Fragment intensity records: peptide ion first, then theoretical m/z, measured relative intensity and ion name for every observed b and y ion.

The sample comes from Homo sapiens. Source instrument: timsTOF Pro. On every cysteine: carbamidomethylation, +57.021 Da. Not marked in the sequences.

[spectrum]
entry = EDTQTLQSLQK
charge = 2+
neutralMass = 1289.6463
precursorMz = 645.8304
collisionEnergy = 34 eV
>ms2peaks
(245.077, 470) (b2)
(275.171, 242) (y2)
(346.124, 288) (b3)
(388.255, 191) (y3)
(474.183, 97) (b4)
(475.287, 1000) (y4)
(575.231, 102) (b5)
(603.346, 411) (y5)
(688.315, 331) (b6)
(716.430, 648) (y6)
(817.478, 949) (y7)
(945.536, 51) (y8)
(1016.490, 51) (b9)
(1046.584, 263) (y9)

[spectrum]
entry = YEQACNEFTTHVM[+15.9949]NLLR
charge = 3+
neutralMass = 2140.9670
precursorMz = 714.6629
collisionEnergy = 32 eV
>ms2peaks
(288.203, 316) (y2)
(293.113, 294) (b2)
(401.287, 360) (y3)
(421.172, 1000) (b3)
(449.750, 522) (y7^2)
(492.209, 478) (b4)
(624.332, 368) (y10^2)
(652.240, 316) (b5)
(662.365, 294) (y5)
(740.812, 346) (b12^2)
(745.875, 346) (y12^2)
(761.434, 250) (y6)
(825.890, 346) (y13^2)
(861.409, 419) (y14^2)
(895.325, 360) (b7)
(898.493, 471) (y7)
(925.438, 368) (y15^2)
(989.959, 309) (y16^2)
(1100.588, 323) (y9)
(1247.656, 368) (y10)

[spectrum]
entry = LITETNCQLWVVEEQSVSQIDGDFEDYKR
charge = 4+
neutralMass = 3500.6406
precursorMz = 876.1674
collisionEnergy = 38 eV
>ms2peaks
(457.266, 353) (b4)
(515.235, 518) (y8^2)
(581.304, 706) (y4)
(672.356, 600) (b6)
(693.320, 718) (y11^2)
(710.347, 682) (y5)
(736.836, 1000) (y12^2)
(829.886, 600) (y14^2)
(857.415, 577) (y6)
(893.916, 177) (y15^2)
(958.437, 682) (y16^2)
(960.445, 600) (b8)
(1022.958, 506) (y17^2)
(1029.464, 718) (y8)
(1072.493, 612) (y18^2)
(1073.530, 165) (b9)
(1122.027, 871) (y19^2)
(1215.066, 612) (y20^2)
(1257.575, 494) (y10)
(1259.609, 953) (b10)
(1415.653, 635) (y23^2)

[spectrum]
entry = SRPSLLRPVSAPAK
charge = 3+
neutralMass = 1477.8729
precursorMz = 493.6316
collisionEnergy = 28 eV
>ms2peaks
(218.150, 147) (y2)
(244.140, 180) (b2)
(315.203, 436) (y3)
(327.700, 114) (b6^2)
(405.751, 123) (b7^2)
(428.225, 180) (b4)
(473.272, 47) (y5)
(503.811, 351) (b9^2)
(541.309, 289) (b5)
(547.327, 550) (b10^2)
(569.851, 1000) (y11^2)
(572.340, 147) (y6)
(582.846, 830) (b11^2)
(618.377, 393) (y12^2)
(631.372, 223) (b12^2)
(654.393, 270) (b6)
(666.891, 678) (b13^2)
(669.393, 109) (y7)

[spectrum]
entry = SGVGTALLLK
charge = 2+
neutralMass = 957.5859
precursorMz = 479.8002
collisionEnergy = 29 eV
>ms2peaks
(244.129, 78) (b3)
(260.197, 225) (y2)
(301.151, 129) (b4)
(373.281, 289) (y3)
(473.235, 67) (b6)
(486.365, 294) (y4)
(557.402, 193) (y5)
(658.450, 195) (y6)
(715.471, 1000) (y7)
(814.540, 89) (y8)
(871.561, 135) (y9)

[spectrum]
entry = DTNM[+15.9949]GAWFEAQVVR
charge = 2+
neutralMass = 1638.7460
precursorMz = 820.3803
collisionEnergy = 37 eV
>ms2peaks
(217.082, 133) (b2)
(274.187, 306) (y2)
(331.125, 295) (b3)
(373.256, 416) (y3)
(478.160, 827) (b4)
(501.314, 214) (y4)
(535.182, 399) (b5)
(572.352, 434) (y5)
(606.219, 561) (b6)
(701.394, 428) (y6)
(792.298, 572) (b7)
(848.462, 1000) (y7)
(939.367, 318) (b8)
(1034.542, 353) (y8)
(1068.409, 353) (b9)
(1105.579, 457) (y9)
(1139.446, 127) (b10)
(1162.600, 127) (y10)
(1267.505, 324) (b11)
(1309.636, 191) (y11)
(1366.573, 225) (b12)

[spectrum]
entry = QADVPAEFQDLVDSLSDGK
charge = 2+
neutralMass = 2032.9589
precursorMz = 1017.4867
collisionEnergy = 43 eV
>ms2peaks
(200.103, 407) (b2)
(315.130, 521) (b3)
(406.193, 379) (y4)
(414.198, 1000) (b4)
(511.251, 386) (b5)
(582.288, 307) (b6)
(606.309, 536) (y6)
(711.331, 79) (b7)
(721.336, 428) (y7)
(820.405, 450) (y8)
(1048.516, 200) (y10)
(1214.569, 307) (b11)
(1313.637, 243) (b12)
(1428.664, 193) (b13)
(1523.722, 314) (y14)

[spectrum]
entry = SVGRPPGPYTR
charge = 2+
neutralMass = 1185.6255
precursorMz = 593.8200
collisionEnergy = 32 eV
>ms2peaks
(244.129, 384) (b3)
(276.167, 521) (y2)
(400.230, 664) (b4)
(497.283, 52) (b5)
(536.283, 161) (y4)
(593.304, 858) (y5)
(594.336, 621) (b6)
(651.357, 393) (b7)
(690.357, 365) (y6)
(748.410, 100) (b8)
(787.410, 1000) (y7)
(911.473, 375) (b9)
(943.511, 66) (y8)
(1000.532, 109) (y9)
(1012.521, 346) (b10)